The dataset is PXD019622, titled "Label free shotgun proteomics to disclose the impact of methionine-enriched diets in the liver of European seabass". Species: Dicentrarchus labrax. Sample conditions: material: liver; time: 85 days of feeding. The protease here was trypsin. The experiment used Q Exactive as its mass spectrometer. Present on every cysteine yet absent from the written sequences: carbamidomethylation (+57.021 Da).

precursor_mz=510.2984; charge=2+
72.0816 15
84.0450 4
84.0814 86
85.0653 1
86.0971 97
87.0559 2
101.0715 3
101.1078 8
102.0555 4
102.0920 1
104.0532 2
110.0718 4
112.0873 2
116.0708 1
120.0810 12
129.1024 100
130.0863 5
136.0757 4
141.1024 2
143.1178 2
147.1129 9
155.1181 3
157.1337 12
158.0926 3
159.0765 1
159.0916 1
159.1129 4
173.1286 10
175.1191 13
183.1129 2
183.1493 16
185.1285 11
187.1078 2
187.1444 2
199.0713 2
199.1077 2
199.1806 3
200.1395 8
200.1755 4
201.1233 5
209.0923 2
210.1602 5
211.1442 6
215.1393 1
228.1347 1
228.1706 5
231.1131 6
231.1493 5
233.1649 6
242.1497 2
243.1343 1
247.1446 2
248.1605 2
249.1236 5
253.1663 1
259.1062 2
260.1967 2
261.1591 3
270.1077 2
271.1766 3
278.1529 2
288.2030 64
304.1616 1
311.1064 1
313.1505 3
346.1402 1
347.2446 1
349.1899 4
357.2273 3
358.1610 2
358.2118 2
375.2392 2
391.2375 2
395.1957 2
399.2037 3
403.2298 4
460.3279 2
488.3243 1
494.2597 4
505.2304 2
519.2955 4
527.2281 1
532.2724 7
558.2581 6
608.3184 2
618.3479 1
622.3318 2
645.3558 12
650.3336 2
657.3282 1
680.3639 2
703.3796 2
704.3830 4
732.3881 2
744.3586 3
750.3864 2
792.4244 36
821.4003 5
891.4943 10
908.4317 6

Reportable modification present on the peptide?
No, none.

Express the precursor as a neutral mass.
Applying (m/z − 1.00728) × 2 yields 1018.582 Da.

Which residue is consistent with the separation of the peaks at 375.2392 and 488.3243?
The peaks are 113.0851 apart, matching leucine or isoleucine (L/I) with residue mass 113.0841.

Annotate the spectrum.
72.0816 (imm. V) | 84.0450 (imm. E-18) | 84.0814 (imm. K-17) | 86.0971 (imm. L/I) | 101.1078 (a1) | 102.0555 (imm. E) | 112.0873 (imm. R-17) | 120.0810 (imm. F) | 158.0926 (y1-17) | 175.1191 (y1) | 200.1755 (a2) | 210.1602 (b2-18) | 211.1442 (b2-17) | 215.1393 (int. IE-28) | 228.1706 (b2) | 233.1649 (int. FI-28) | 243.1343 (int. IE) | 247.1446 (int. VF) | 261.1591 (int. FI) | 271.1766 (y2-17) | 288.2030 (y2) | 347.2446 (a3) | 357.2273 (b3-18) | 358.1610 (int. IED) | 358.2118 (b3-17) | 375.2392 (b3) | 403.2298 (y3) | 460.3279 (a4) | 488.3243 (b4) | 505.2304 (int. FIED) | 532.2724 (y4) | 645.3558 (y5) | 732.3881 (b6) | 792.4244 (y6) | 891.4943 (y7)

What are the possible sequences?
KVFIEDLR - 0.99